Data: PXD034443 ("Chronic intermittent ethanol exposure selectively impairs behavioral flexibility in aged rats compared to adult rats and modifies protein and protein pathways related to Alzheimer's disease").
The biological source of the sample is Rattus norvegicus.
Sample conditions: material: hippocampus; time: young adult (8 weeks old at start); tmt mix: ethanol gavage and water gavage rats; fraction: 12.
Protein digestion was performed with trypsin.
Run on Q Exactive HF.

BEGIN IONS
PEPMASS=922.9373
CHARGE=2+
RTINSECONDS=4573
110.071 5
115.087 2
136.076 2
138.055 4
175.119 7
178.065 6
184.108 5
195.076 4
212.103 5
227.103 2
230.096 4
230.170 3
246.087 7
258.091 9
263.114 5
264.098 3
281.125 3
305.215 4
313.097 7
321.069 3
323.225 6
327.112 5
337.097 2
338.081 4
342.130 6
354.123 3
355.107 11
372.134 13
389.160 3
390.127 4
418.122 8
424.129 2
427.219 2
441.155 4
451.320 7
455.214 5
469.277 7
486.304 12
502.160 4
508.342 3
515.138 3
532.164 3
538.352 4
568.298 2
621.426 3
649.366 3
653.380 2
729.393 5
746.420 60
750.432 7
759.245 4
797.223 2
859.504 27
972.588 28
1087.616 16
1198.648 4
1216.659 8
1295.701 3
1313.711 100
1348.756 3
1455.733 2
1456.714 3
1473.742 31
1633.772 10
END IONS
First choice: NPC[Carbamidomethyl]C[Carbamidomethyl]PEDILPYPTIR, probability 0.99
Modified residues: carbamidomethylation on C3 and carbamidomethylation on C4 | Theoretical neutral mass: 1843.8597 Da | Precursor error: +0.2 ppm | Backbone bonds with an ion: 11 of 14 | Order not fixed by the main ion series: N1-P2, P12-I14
Peak identities:
1313.711 y11
746.420 y6
1473.742 y12
972.588 y8
859.504 y7
1087.616 y9
372.134 b3
486.304 y4
355.107 b3-NH3
1633.772 y13
258.091 int(PC[Carbamidomethyl])
418.122 int(PC[Carbamidomethyl]C[Carbamidomethyl])
1216.659 y10
175.119 y1
469.277 y4-NH3
342.130 int(PED)
455.214 int(PEDI)
184.108 a2
729.393 y6-NH3
212.103 b2
1198.648 y10-H2O
230.096 int(PC[Carbamidomethyl]-CO)
502.160 int(C[Carbamidomethyl]PED)
759.245 int(PC[Carbamidomethyl]C[Carbamidomethyl]PED)
195.076 b2-NH3
321.069 int(C[Carbamidomethyl]C[Carbamidomethyl])
532.164 b4
649.366 y5
515.138 b4-NH3
1295.701 y11-H2O
1456.714 y12-NH3
354.123 b3-H2O
136.076 imm Y
568.298 int(PEDIL)
227.103 int(PE)
1455.733 y12-H2O